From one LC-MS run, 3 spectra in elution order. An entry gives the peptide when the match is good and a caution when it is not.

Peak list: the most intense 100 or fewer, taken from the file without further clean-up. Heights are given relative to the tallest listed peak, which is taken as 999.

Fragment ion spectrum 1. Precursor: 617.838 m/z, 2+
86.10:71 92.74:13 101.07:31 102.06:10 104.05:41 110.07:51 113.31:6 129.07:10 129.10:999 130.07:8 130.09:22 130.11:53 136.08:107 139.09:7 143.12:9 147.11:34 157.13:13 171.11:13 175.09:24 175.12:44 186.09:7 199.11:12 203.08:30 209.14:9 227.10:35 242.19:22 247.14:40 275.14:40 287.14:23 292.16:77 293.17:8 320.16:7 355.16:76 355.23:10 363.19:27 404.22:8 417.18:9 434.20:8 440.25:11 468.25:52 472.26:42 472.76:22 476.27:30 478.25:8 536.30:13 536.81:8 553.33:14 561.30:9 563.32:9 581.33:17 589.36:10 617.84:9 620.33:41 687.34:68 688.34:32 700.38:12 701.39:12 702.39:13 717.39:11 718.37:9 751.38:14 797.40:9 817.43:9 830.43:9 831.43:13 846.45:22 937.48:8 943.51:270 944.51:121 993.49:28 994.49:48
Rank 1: YKPEQLLSEK (0.95)
Annotated peaks: 147.11 y1; 363.19 y3; 476.27 y4; 589.36 y5; 846.45 y7; 943.51 y8; 472.26 y8^2+; 536.30 y9^2+; 292.16 b2; 129.10 y1-H2O; 130.09 y1-NH3; 700.38 y6-NH3; 275.14 b2-NH3; 617.84 parent^2+; 355.16 internal PEQ; 355.23 internal QLL; 468.25 internal PEQL; 581.33 internal PEQLL; 86.10 imm L/I; 101.07 imm Q; 102.06 imm E; 136.08 imm Y; 130.11 y1-H2O iso1; 293.17 b2 iso1; 472.76 y8^2+ iso1; 536.81 y9^2+ iso1; 944.51 y8 iso1

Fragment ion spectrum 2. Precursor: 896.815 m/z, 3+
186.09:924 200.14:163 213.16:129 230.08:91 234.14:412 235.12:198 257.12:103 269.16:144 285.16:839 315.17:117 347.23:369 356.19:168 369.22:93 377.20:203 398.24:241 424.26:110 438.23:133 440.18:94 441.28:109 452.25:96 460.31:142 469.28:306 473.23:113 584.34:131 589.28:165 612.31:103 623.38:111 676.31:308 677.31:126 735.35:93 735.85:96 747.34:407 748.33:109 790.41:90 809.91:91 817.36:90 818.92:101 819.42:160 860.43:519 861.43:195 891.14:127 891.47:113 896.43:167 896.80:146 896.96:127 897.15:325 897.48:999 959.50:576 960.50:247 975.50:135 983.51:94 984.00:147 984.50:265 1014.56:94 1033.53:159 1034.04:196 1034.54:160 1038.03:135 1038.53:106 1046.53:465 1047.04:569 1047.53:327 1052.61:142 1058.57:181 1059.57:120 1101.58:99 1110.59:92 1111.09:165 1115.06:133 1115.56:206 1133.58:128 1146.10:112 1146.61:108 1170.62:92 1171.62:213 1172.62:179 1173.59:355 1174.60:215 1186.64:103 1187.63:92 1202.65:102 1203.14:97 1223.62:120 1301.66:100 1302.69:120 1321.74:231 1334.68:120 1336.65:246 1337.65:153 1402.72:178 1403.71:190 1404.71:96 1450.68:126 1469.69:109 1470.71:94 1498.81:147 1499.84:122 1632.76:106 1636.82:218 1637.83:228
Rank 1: not identified
Several fragments fit a peptide of similar m/z: GGDLNYDVVIASPDAMR, charge 2, m/z 896.93; its peaks: 230.08 b3; 377.20 y3; 589.28 y5; 676.31 y6; 747.34 y7; 860.43 y8; 959.50 y9; 1058.57 y10; 1173.59 y11; 1336.65 y12

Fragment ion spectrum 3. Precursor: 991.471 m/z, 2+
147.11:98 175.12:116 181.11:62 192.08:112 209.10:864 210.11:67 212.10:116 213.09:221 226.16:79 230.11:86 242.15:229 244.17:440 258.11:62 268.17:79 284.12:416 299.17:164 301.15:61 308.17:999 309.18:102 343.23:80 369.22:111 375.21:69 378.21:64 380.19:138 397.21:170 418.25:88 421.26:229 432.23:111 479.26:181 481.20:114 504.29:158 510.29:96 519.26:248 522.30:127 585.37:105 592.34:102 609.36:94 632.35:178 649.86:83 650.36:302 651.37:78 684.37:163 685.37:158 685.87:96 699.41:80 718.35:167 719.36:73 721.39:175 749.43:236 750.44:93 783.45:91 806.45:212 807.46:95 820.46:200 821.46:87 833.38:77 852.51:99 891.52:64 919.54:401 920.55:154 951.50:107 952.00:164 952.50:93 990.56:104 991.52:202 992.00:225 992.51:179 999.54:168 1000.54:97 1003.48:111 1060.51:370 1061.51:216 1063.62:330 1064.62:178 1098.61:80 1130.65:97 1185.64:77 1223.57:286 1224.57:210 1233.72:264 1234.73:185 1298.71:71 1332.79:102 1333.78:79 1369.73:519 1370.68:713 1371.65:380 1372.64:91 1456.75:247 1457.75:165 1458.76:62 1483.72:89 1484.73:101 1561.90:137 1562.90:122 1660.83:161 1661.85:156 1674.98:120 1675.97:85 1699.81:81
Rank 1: no peptide assigned
Several fragments fit a peptide of similar m/z: AHVLTQVGLPNPAVLEVPK, charge 2, m/z 991.58; its peaks: 147.11 y1; 209.10 b2; 244.17 y2; 308.17 b3; 343.23 y3; 421.26 b4; 522.30 b5; 650.36 b6; 749.43 b7; 806.45 b8; 852.51 y8; 919.54 b9; 1063.62 y10; 1233.72 y12; 1298.71 b13; 1332.79 y13; 1561.90 y15; 1674.98 y16

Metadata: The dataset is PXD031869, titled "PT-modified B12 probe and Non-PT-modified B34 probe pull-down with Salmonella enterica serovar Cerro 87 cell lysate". Sample: Salmonella enterica subsp. enterica serovar Cerro. Pull-down of proteins from Salmonella enterica serovar Cerro 87 lysate using biotinylated DNA probes with or without phosphorothioate (PT) modification. The design compares proteins bound to the PT-modified probe (B12) with those bound to the non-PT probe (B34), which has the same sequence. Sample conditions: strain: Cerro 87; material: cell lysate pull-down; medium: LB; treatment: PT-modified DNA probe B12 pull-down. The proteins were cleaved with trypsin. Instrument = Q Exactive.